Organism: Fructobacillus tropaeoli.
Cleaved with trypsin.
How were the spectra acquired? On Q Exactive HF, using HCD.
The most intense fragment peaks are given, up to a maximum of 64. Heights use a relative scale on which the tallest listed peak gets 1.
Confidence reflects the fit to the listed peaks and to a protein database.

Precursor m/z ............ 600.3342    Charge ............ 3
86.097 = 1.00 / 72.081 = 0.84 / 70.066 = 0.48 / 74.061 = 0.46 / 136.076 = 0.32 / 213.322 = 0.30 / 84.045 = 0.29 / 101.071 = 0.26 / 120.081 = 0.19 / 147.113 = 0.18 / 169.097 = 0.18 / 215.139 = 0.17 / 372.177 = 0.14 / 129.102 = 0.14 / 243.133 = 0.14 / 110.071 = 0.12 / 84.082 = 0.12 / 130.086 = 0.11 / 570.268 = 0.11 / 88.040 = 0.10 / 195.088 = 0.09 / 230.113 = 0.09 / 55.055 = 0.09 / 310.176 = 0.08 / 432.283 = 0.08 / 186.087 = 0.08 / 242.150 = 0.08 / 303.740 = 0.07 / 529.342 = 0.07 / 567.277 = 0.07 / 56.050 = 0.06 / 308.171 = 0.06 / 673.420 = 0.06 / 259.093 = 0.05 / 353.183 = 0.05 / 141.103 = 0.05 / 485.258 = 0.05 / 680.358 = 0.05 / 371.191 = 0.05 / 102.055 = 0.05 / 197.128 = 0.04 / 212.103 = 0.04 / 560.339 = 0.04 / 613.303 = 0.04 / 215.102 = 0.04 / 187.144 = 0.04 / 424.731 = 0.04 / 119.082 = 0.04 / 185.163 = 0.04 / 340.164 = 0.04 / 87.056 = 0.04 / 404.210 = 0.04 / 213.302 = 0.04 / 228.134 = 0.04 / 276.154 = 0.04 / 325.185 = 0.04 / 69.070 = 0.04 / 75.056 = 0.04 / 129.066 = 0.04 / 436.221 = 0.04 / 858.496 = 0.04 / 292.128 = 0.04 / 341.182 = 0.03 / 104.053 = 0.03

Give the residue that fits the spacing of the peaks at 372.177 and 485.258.
Observed difference: 113.081. Matching residue: leucine or isoleucine (L/I). Residue mass: 113.084.

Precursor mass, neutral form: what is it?
1797.981 Da, obtained as 3 × (m/z − 1.00728).

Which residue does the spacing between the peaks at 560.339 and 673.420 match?
Delta = 113.081; match: leucine or isoleucine (L/I) (residue mass 113.084).

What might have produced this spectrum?
IEELQTQVGQLQTALK
Confidence: 0.99

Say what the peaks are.
y(1)+: 147.11
y(1)++: 74.06
y(4)+: 432.28
y(5)+: 560.34
y(6)+: 673.42
y(8)+: 858.50
b(2)+: 243.13
b(3)+: 372.18
b(4)+: 485.26
y(1)-H2O+: 129.10
y(1)-NH3+: 130.09
a(2)+: 215.14
internal GQ: 186.09
internal QT-H2O: 212.10
internal QV: 228.13
internal QT: 230.11
internal LQ: 242.15
internal EE: 259.09
internal ELQ-H2O: 353.18
internal ELQ: 371.19
Imm-V: 72.08
Imm-E-H2O: 84.05
Imm-K-NH3: 84.08
Imm-L/I: 86.10
Imm-Q: 101.07
Imm-E: 102.06

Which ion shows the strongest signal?
You are looking at Imm-L/I at m/z 86.097, which corresponds to the immonium ion of leucine or isoleucine.

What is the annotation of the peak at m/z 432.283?
m/z 432.283 corresponds to y(4)+, i.e. the last 4 residues (TALK), charge 1+.

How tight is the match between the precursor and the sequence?
Compared with the calculated m/z (600.3352), the error amounts to -1.6 ppm.